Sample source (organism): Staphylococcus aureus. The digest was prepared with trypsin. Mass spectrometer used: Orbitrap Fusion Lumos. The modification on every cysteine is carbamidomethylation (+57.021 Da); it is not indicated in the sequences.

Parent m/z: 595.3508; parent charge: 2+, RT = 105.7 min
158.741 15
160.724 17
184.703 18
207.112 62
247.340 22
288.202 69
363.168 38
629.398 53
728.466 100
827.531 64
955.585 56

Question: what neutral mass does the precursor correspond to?
With 1.00728 as the proton mass, (m/z − 1.00728) × 2 = 1188.687 Da.

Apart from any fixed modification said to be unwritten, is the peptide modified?
The answer is no.

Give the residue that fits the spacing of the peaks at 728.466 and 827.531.
Gap of 99.065 observed, consistent with residue mass 99.068 for valine (V).

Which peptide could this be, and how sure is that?
  SFQVVLIDLR 0.99

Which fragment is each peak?
a2 at 207.112, y2 at 288.202, b3 at 363.168, y5 at 629.398, y6 at 728.466, y7 at 827.531, y8 at 955.585